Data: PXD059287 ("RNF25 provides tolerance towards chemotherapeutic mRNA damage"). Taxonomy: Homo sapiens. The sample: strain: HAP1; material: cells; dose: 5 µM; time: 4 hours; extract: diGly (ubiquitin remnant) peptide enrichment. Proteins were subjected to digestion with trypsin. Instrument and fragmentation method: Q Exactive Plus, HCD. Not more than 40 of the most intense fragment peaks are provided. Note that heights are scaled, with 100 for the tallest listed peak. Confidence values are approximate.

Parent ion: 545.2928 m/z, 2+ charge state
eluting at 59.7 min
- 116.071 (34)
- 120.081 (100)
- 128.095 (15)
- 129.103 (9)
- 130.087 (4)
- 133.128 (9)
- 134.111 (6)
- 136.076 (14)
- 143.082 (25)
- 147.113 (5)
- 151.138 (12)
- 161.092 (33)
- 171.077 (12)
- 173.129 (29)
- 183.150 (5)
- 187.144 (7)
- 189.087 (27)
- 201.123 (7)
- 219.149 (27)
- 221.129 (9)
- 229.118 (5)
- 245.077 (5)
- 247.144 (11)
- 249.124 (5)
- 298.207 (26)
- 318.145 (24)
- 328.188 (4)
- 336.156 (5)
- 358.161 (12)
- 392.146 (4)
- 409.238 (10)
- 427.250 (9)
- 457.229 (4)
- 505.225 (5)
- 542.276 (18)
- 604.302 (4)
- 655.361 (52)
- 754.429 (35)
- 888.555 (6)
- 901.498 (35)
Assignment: STFVLDEFK[+4.0251]
Estimated confidence: 99%
Mods: a SILAC label on K9; Molecular formula: C51H72[2H]4N10O16; Calculated mass: 1088.5692 Da; Precursor mass error: +1.7 ppm; Bonds covered: 7 of 8; Source protein: Elongation factor 1-gamma (EEF1G, P26641); Protein positions: 286-294; Organism: Homo sapiens; Order not fixed by the main ion series: S1-T2
Identified fragments: 120.081 immonium F, 655.361 y5+, 901.498 y7+, 754.429 y6+, 161.092 a2+, 219.149 FV-CO internal, 189.087 b2+, 298.207 y2+, 318.145 b3-H2O+, 542.276 y4+, 151.138 y1+, 358.161 LDE internal, 171.077 b2-H2O+, 247.144 FV internal, 409.238 y3-H2O+, 221.129 TF-CO internal, 427.250 y3+, 133.128 y1-H2O+, 201.123 LD-CO internal, 134.111 y1-NH3+, 229.118 LD internal, 245.077 DE internal, 336.156 b3+, 249.124 TF internal, 328.188 y5++, 392.146 DEF internal, 457.229 VLDE internal